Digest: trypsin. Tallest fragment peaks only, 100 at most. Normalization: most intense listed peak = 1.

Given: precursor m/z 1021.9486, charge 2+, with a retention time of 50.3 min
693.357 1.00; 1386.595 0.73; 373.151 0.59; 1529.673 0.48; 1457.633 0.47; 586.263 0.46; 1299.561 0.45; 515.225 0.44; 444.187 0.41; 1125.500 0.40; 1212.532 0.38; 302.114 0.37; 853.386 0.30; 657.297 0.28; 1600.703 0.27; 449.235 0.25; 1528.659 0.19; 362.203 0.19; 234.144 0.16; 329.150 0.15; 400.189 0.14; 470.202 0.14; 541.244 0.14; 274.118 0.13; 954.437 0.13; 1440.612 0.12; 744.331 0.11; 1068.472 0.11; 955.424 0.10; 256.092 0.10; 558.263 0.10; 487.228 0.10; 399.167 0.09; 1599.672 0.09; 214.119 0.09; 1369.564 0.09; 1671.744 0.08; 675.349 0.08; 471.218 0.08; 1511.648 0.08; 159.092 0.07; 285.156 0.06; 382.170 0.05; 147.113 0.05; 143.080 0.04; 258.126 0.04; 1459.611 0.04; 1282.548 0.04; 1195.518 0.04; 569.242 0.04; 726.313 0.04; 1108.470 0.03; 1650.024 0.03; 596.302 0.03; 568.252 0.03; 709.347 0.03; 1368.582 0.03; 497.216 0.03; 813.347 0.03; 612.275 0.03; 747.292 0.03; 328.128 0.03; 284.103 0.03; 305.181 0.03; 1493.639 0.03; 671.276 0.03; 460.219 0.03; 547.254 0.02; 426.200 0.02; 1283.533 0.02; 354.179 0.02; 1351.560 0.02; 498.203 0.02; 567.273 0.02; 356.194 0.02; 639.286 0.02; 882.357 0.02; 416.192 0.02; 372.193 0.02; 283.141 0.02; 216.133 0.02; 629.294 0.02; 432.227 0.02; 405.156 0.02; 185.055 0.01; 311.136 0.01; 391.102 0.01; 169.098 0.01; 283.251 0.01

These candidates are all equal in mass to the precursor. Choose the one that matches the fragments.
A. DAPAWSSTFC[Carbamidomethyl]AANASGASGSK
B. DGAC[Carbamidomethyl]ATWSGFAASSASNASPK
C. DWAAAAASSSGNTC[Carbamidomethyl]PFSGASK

DWAAAAASSSGNTC[Carbamidomethyl]PFSGASK, labeled C. Matches among the b and y ions: 4 for A, 4 for B and 23 for C.

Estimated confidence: almost certain, 99%
Peak labels: int. AA (143.080), y1 (147.113), immonium W (159.092), int. AAA (214.119), y2-H2O (216.133), y2 (234.144), int. WA (258.126), a2 (274.118), b2-H2O (284.103), int. AAAA (285.156), b2 (302.114), y3 (305.181), y4 (362.203), b3 (373.151), int. C[Carbamidomethyl]PF (405.156), a4 (416.192), b4 (444.187), y5 (449.235), int. PFSGA (460.219), a5 (487.228), b5-H2O (497.216), b5 (515.225), int. PFSGAS (547.254), a6 (558.263), b6-H2O (568.252), b6 (586.263), y6 (596.302), b7-H2O (639.286), b7 (657.297), y7-H2O (675.349), y7 (693.357), b8-H2O (726.313), b8 (744.331), b9-H2O (813.347), y8 (853.386), y9 (954.437), y20-H2O(2+) (955.424), y10 (1068.472), y11-NH3 (1108.470), y11 (1125.500), y12 (1212.532), y13-NH3 (1282.548), y13 (1299.561), y14-H2O (1368.582), y14-NH3 (1369.564), y14 (1386.595), y15-NH3 (1440.612), y15 (1457.633), y16-NH3 (1511.648), y16 (1528.659)